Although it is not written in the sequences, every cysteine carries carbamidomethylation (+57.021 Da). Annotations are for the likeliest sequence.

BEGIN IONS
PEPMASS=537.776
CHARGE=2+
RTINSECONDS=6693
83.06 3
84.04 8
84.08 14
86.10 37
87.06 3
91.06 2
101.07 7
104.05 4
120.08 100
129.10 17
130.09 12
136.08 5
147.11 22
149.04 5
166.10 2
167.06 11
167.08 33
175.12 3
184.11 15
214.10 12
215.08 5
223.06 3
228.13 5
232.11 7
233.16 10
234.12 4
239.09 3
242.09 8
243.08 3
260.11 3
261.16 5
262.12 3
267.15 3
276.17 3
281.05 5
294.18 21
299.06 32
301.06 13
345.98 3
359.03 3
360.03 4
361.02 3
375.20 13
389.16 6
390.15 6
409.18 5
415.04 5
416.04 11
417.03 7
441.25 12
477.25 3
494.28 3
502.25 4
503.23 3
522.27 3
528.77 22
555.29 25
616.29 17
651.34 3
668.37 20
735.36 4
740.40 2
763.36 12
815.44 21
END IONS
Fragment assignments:
84.04 Imm-Q-NH3
84.08 Imm-K-NH3
86.10 Imm-L/I
87.06 Imm-N
101.07 a(1)
104.05 Imm-M
120.08 Imm-F
129.10 y(1)-H2O
130.09 y(1)-NH3
147.11 y(1)
228.13 internal LN
232.11 a(2)
233.16 internal FL-CO
234.12 internal NF-CO
242.09 b(2)-H2O
243.08 b(2)-NH3
260.11 b(2)
261.16 internal FL
262.12 internal NF
276.17 y(2)-H2O
294.18 y(2)
375.20 internal FLN
389.16 b(3)-H2O
390.15 b(3)-NH3
409.18 internal NFF
441.25 y(3)
502.25 b(4)-H2O
503.23 b(4)-NH3
522.27 internal FLNF
528.77 precursor-H2O(2+)
555.29 y(4)
616.29 b(5)-H2O
651.34 y(5)-NH3
668.37 y(5)
763.36 b(6)-H2O
815.44 y(6)
Interpretation: QMFLNFFK
Assignment confidence: 99%
Could also be: none in contention
Calculated mass: 1073.5368 Da | Taxon: Bacillus atrophaeus | Order taken from the database: Q1-M2

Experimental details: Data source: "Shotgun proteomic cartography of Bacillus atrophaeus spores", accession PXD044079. The sample is from Bacillus atrophaeus ATCC 9372. Recorded for this sample: strain: ATCC 9372; material: spores; extract: SDS-PAGE single band, trypsin digest. Peptides were generated by digestion with trypsin. The peptides were measured on Q Exactive HF.